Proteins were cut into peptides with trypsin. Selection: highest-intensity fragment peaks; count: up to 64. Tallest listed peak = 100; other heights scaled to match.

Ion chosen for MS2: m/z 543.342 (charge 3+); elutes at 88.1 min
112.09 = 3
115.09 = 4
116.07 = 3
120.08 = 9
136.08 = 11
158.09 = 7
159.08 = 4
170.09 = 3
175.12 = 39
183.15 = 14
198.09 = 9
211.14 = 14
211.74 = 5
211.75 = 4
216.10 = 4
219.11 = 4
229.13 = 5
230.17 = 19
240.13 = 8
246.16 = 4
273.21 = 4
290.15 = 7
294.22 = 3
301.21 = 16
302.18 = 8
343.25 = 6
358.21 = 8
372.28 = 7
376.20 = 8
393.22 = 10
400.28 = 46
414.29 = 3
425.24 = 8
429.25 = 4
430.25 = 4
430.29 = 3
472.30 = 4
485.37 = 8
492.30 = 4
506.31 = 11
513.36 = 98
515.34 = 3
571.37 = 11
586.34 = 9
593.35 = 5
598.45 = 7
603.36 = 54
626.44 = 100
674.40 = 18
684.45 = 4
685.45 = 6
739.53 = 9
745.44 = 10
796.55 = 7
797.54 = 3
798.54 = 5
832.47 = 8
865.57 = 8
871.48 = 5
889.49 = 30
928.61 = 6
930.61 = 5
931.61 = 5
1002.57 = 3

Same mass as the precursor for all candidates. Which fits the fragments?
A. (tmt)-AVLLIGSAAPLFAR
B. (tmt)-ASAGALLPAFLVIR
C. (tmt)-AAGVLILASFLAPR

A, namely (tmt)-AVLLIGSAAPLFAR. b and y ions matched to peaks: 17 for A, 3 for B and 4 for C.

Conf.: firm
Annotation: 175.12 (y1); 246.16 (y2); 393.22 (y3); 506.31 (y4); 603.36 (y5); 302.18 (y5++); 674.40 (y6); 745.44 (y7); 832.47 (y8); 889.49 (y9); 1002.57 (y10); 301.21 (b1); 400.28 (b2); 513.36 (b3); 626.44 (b4); 739.53 (b5); 796.55 (b6); 158.09 (y1-NH3); 229.13 (y2-NH3); 376.20 (y3-NH3); 586.34 (y5-NH3); 871.48 (y9-H2O); 865.57 (b7-H2O); 273.21 (a1); 372.28 (a2); 485.37 (a3); 598.45 (a4); 159.08 (SA internal); 183.15 (PL-CO internal); 198.09 (GSA-H2O internal); 211.14 (PL internal); 216.10 (GSA internal); 219.11 (FA internal); 240.13 (AAP internal); 358.21 (PLF internal); 429.25 (APLF internal); 112.09 (R-NH3 immonium); 120.08 (F immonium); 230.17 (whole tag)